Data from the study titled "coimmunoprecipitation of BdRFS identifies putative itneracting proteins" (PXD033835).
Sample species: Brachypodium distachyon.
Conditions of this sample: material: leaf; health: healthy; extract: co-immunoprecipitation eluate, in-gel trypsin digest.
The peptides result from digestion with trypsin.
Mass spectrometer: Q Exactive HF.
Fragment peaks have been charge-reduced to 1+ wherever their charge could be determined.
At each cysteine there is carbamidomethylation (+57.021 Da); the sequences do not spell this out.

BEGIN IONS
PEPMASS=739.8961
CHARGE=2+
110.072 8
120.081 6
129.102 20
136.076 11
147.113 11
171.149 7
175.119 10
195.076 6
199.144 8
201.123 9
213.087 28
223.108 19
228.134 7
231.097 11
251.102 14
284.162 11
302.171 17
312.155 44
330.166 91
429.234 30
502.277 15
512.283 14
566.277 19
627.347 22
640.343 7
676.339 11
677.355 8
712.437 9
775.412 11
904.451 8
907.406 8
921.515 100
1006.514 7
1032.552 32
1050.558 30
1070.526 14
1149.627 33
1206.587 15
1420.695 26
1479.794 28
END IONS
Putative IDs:
* (ac)-STVVEPALQHEVK (confidence 99%)
Modified residues: acetylation on the N-terminus
Elemental formula: C65H107N17O22
Calculated mass: 1477.7777 Da
Share of listed intensity explained: 65%
Cleavages seen: 7 of 12
Organism: Brachypodium distachyon
Order taken from the database: S1-T2, P6-L8, H10-V12
Fragment annotation: y8 = 921.52, b3 = 330.17, b3-H2O = 312.16, y10 = 1149.63, y9-H2O = 1032.55, b4 = 429.23, y9 = 1050.56, b2-H2O = 213.09, y1-H2O = 129.10, a3 = 302.17, y4 = 512.28, y1 = 147.11, b2 = 231.10, internal PALQHE = 676.34, internal TV = 201.12, H immonium = 110.07, internal VV = 199.14, y5 = 640.34, internal VV-CO = 171.15